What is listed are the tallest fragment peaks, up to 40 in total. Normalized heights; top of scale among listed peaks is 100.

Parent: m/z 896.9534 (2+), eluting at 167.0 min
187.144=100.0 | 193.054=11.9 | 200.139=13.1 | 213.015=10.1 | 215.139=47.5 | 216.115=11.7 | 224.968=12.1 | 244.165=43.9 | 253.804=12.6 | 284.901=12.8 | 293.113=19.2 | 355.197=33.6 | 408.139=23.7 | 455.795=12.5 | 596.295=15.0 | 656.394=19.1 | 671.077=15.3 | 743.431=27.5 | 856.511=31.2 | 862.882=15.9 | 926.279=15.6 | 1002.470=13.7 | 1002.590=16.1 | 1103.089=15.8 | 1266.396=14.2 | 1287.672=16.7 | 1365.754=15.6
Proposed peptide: TIYEDEWLSALVEPK
Confidence: 0.90
Precursor mass error: -0.5 ppm
Backbone bonds with an ion: 5 of 14
Protein: Ribosomal protein L11 methyltransferase (prmA, Q8KG70)
Residues whose order the peaks leave open: T1-I2, Y3-W7, A10-E13, P14-K15
Peaks accounted for: 187.144 a2, 215.139 b2, 244.165 y2, 293.113 internal-YE, 355.197 y3-H2O, 408.139 internal-YED, 656.394 y6, 743.431 y7, 856.511 y8

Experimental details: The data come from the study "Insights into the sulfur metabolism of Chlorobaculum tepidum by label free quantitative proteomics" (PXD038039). Organism: Chlorobaculum tepidum TLS. Recorded for this sample: material: whole cell lysate; time: 40 hours post incubation. The digesting enzyme was trypsin. Precursor fragmentation: HCD.